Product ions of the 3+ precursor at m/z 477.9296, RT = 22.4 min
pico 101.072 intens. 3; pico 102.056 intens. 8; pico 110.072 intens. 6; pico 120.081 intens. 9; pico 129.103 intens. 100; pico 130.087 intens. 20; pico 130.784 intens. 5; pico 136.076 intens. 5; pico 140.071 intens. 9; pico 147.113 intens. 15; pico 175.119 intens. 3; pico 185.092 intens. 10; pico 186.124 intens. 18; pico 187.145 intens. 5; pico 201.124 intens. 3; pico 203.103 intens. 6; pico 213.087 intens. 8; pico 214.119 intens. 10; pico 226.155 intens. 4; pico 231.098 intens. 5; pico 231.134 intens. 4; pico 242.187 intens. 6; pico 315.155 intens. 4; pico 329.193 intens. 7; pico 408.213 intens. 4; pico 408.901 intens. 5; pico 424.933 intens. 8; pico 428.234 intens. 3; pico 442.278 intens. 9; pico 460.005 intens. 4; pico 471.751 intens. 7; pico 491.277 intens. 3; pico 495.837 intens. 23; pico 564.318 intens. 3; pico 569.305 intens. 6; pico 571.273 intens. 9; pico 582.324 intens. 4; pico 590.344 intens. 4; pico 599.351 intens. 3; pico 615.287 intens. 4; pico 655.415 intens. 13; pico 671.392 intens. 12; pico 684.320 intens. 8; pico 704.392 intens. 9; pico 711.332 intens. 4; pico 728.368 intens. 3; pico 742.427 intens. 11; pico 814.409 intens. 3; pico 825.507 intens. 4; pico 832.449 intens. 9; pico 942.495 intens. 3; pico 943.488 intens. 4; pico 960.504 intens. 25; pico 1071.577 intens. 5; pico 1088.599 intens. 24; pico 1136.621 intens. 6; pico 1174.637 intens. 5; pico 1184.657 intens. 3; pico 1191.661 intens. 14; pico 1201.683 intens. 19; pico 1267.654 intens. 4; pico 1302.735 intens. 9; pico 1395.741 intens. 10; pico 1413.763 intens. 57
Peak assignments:
- y1, 147.113
- y4, 491.277
- y5, 590.344
- y6, 704.392
- y7, 832.449
- y8, 960.504
- y9, 1088.599
- y10, 1201.683
- y11, 1302.735
- b2, 231.098
- y1-H2O, 129.103
- y1-NH3, 130.087
- y7-NH3^2+, 408.213
- y8-NH3, 943.488
- y9-NH3, 1071.577
- y10-NH3, 1184.657
- b2-H2O, 213.087
- b5-H2O, 582.324
- b10-H2O, 1136.621
- b10-NH3^2+, 569.305
- b11-H2O, 1267.654
- a1, 102.056
- a2, 203.103
- Q immonium, 101.072
Putative peptide: ETLKQQNVRGMK (confidence 0.99)
PTMs: none; Share of listed intensity explained: 48%; Bonds covered: 9 of 11; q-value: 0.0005; Protein match: Chromodomain-helicase-DNA-binding protein 1 (CHD1, O14646); Protein positions: 336-347; Neutral mass: 1430.767 Da; Residues whose order the peaks leave open: R9-M11

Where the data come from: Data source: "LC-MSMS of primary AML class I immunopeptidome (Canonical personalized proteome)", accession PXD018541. The sample analysed here came from Homo sapiens. Recorded for this sample: material: leukemic blasts; clinical group: acute myeloid leukemia; extract: MHC class I peptides. Sample preparation did not include digestion with a protease. Spectra were acquired on Q Exactive HF.